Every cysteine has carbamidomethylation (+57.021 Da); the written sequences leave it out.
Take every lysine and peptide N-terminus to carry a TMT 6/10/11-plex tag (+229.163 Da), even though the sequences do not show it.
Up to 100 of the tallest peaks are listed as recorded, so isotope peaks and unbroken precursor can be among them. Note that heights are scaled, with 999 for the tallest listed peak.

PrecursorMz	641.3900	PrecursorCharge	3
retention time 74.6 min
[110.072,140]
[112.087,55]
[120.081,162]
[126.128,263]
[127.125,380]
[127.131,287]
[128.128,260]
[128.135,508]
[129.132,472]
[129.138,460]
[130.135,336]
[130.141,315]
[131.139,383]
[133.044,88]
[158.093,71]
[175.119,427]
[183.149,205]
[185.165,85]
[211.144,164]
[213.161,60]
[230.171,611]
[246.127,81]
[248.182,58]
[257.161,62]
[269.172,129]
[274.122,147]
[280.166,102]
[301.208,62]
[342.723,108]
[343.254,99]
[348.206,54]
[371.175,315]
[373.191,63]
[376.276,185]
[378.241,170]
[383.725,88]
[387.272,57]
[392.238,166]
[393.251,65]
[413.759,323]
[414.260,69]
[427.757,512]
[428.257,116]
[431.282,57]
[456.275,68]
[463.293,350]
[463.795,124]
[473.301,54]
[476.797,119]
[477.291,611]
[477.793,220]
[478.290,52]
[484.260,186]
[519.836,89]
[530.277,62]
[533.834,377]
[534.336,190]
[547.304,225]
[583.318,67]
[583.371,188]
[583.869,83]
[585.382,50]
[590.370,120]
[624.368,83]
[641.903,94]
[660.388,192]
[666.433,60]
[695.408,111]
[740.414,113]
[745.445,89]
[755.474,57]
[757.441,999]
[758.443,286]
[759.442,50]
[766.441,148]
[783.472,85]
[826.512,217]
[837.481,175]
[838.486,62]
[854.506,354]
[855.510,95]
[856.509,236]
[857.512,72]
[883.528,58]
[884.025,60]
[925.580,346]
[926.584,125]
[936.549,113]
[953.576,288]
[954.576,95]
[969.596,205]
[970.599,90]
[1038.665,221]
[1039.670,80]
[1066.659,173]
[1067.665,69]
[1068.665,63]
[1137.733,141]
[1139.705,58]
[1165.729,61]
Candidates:
1) SRPAAAAVLVPLCLVR (99%)
Precursor error: -0.9 ppm; Matched intensity: 83%; Cleavages seen: 10 of 15; Protein: Mitochondrial coenzyme A diphosphatase NUDT8 (Nudt8, Q9CR24); Residues: 27-42; Observed mass: 1921.148 Da
Fragment ions:
m/z 112.087: Imm-R-NH3
m/z 126.128: reporter ion
m/z 127.125: reporter ion
m/z 127.131: reporter ion
m/z 128.128: reporter ion
m/z 128.135: reporter ion
m/z 129.132: reporter ion
m/z 129.138: reporter ion
m/z 130.135: reporter ion
m/z 130.141: reporter ion
m/z 131.139: reporter ion
m/z 133.044: Imm-C(cam)
m/z 158.093: y_1-NH3
m/z 175.119: y_1
m/z 183.149: internal PL-CO
m/z 185.165: internal VL-CO
m/z 211.144: internal PL
m/z 213.161: internal VL
m/z 230.171: whole tag
m/z 246.127: internal LC-CO
m/z 257.161: y_2-NH3
m/z 274.122: internal LC
m/z 348.206: b_5-NH3++
m/z 371.175: internal PLC
m/z 373.191: internal CLV
m/z 383.725: b_6-NH3++
m/z 387.272: y_3
m/z 392.238: b_6++
m/z 427.757: b_7++
m/z 428.257: b_7++ isotope
m/z 456.275: b_2-NH3
m/z 473.301: b_2
m/z 477.291: b_8++
m/z 477.793: b_8++ isotope
m/z 478.290: b_8++ 2nd isotope
m/z 484.260: internal PLCL
m/z 530.277: y_4-NH3
m/z 533.834: b_9++
m/z 534.336: b_9++ isotope
m/z 547.304: y_4
m/z 583.371: b_10++
m/z 583.869: b_10++ isotope
m/z 624.368: b_4-NH3
m/z 660.388: y_5
m/z 695.408: b_5-NH3
m/z 740.414: y_6-NH3
m/z 755.474: a_6
m/z 757.441: y_6
m/z 758.443: y_6 isotope
m/z 759.442: y_6 2nd isotope
m/z 766.441: b_6-NH3
m/z 783.472: b_6
m/z 826.512: a_7
m/z 837.481: b_7-NH3
m/z 838.486: b_7-NH3 isotope
m/z 854.506: b_7
m/z 855.510: b_7 isotope
m/z 856.509: y_7
m/z 857.512: y_7 isotope
m/z 925.580: a_8
m/z 926.584: a_8 isotope
m/z 936.549: b_8-NH3
m/z 953.576: b_8
m/z 954.576: b_8 isotope
m/z 969.596: y_8
m/z 970.599: y_8 isotope
m/z 1038.665: a_9
m/z 1039.670: a_9 isotope
m/z 1066.659: b_9
m/z 1067.665: b_9 isotope
m/z 1068.665: b_9 2nd isotope
m/z 1137.733: a_10
m/z 1139.705: y_10
m/z 1165.729: b_10

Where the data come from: Sample source (organism): Mus musculus. Recorded for this sample: material: skeletal muscle. Digestion was done with trypsin. Mass spectrometer: Q Exactive HF.